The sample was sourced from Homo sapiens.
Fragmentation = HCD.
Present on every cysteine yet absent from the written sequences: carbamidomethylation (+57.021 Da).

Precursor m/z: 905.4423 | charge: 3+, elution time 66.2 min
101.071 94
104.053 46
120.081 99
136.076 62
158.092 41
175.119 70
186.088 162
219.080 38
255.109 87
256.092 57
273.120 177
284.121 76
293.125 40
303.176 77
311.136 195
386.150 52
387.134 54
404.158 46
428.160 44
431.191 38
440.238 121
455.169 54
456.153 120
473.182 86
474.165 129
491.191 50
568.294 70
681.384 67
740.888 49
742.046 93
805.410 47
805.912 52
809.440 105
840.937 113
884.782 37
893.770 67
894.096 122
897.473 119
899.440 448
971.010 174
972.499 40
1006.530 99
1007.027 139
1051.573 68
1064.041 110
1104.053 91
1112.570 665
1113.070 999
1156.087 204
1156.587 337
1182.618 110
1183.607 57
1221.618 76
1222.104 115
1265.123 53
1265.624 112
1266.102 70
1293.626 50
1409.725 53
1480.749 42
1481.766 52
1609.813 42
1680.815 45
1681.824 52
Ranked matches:
1. QGSMSPDAFLAEANLMKQ(deam)LQHQRL (weak, 55%)
2. QGSMSPDAFLAEAN(deam)LMKQLQHQRL (very weak, 15%)
3. QGSMSPDAFLAEANLMKQLQ(deam)HQRL (very weak, 10%)
4. QGSMSPDAFLAEANLMKQLQHQ(deam)RL (very weak, 10%)
Protein: Tyrosine-protein kinase Lck (LCK, P06239) | Position in protein: 277-300
Marked peaks (best match):
  101.07 a1
  104.05 Imm-M
  120.08 Imm-F
  158.09 a2
  186.09 b2
  219.08 int. SM
  255.11 b3-18
  256.09 b3-17
  273.12 b3
  284.12 int. PDA
  386.15 b4-18
  387.13 b4-17
  404.16 b4
  431.19 int. PDAF
  473.18 b5-18
  474.17 b5-17
  491.19 b5
  681.38 y5
  740.89 y12(2+)
  805.41 y13(2+)
  805.91 y13(2+) M+1
  840.94 y14(2+)
  897.47 y15(2+)
  899.44 prec-18(3+)
  971.01 y16(2+)
  1006.53 y17(2+)
  1007.03 y17(2+) M+1
  1051.57 y8
  1064.04 y18(2+)
  1104.05 y19-17(2+)
  1112.57 y19(2+)
  1113.07 y19(2+) M+1
  1156.09 y20(2+)
  1156.59 y20(2+) M+1
  1182.62 y9
  1221.62 y21(2+)
  1265.12 y22(2+)
  1265.62 y22(2+) M+1
  1293.63 y23(2+)
  1609.81 y13